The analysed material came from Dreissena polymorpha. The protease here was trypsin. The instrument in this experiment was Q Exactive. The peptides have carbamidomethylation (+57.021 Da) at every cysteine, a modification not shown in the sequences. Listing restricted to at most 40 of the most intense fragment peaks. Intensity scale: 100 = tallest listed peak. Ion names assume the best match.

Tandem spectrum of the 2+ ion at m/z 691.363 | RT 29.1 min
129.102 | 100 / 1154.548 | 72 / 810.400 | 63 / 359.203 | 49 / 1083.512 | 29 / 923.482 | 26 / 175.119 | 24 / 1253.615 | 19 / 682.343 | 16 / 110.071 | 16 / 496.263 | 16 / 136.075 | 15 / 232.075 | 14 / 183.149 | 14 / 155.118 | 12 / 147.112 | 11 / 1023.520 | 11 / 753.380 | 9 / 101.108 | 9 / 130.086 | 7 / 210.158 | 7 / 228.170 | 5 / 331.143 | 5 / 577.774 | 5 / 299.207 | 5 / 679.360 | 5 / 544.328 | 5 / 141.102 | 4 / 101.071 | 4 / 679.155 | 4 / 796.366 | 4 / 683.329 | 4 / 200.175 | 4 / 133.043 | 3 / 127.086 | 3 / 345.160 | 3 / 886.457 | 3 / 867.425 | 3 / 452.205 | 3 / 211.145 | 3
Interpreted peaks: 175.119 (y1+ +R), 359.203 (y3+ +PS), 496.263 (y4+ +H), 682.343 (y5+ +W), 753.380 (y6+ +A), 810.400 (y7+ +G), 923.482 (y8+ +I), 1083.512 (y9+ +C), 1154.548 (y10+ +A), 577.774 (y10++), 1253.615 (y11+ +V), 228.170 (b2+ +KV), 299.207 (b3+ +A), 886.457 (b8+), 1023.520 (b9+ +H), 210.158 (b2-H2O+), 211.145 (b2-NH3+), 101.108 (a1+), 200.175 (a2+), 232.075 (internal AC), 331.143 (internal VAC), 345.160 (internal ACI), 452.205 (internal GAWH), 110.071 (imm(H)), 133.043 (imm(C(cam)))
ID: KVACIGAWHPSR
Confidence: 99%
Not ruled out: none
Mods: only the fixed ones; Explained intensity: 68%; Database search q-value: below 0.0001; Organism: Dreissena polymorpha; Observed mass: 1380.711 Da; Residues whose order the peaks leave open: P10-S11